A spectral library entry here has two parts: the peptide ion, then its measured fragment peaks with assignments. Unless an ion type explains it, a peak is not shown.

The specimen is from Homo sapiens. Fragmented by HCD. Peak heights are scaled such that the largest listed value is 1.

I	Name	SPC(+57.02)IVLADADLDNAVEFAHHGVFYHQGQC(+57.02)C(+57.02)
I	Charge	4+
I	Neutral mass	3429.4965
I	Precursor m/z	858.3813
   Product m/z      Intensity            Ion
       110.072           0.47     immonium H
       120.081           0.43     immonium F
       133.043           0.78 immonium C(cam)
       136.076           0.14     immonium Y
       143.118           0.19 internal AV-CO
       157.097           0.24             a2
       157.133           0.18 internal LA-CO
       158.092           0.13 internal NA-CO
       159.076           0.20 internal AD-CO
       171.113           0.14    internal AV
       179.049           0.43             y1
       185.092           0.12             b2
       185.129           0.16    internal LA
       185.165           0.24 internal IV-CO
       186.088           0.14    internal NA
       187.071           0.48    internal AD
       201.123           0.41 internal DL-CO
       213.160           0.28    internal IV
       229.118           0.47    internal DL
       230.077           0.24    internal DN
       246.127           0.33 internal C(+57.02)I-CO
       274.123           0.22 internal C(+57.02)I
       300.156           0.27   internal LAD
       301.114           0.19   internal DNA
       302.096           0.33   internal DAD
       339.080           0.62             y2
       344.143           0.15   internal DLD
       345.122           0.52             b3
       373.138           0.20  internal ADAD
       399.224           0.12  internal VLAD
       430.213           0.21             a4
       458.207           0.80             b4
       470.243           0.25 internal PC(+57.02)IV
       524.159           0.12             y4
       539.266           0.16         b5-H2O
       557.274           1.00             b5
       652.215           0.16             y5
       670.360           0.55             b6
       723.383           0.15         b7-H2O
       741.399           0.39             b7
       789.275           0.39             y6
       856.424           0.37             b8
       874.362           0.22          y14^2
       927.451           0.13             b9
       929.875           0.11      y15-H2O^2
       930.374           0.22      y15-NH3^2
       938.888           0.19          y15^2
       939.386           0.35      y15^2 13C
       988.419           0.44          y16^2
      1023.942           0.25          y17^2
      1042.486           0.60            b10
      1072.443           0.10      y18-NH3^2
      1080.961           0.25          y18^2
      1099.408           0.13             y8
      1129.958           0.18      y19-NH3^2
      1138.473           0.34          y19^2
      1138.975           0.53      y19^2 13C
      1195.006           0.10          y20^2
      1255.484           0.29            y10
      1392.568           0.21            y11
Match confidence: 0.99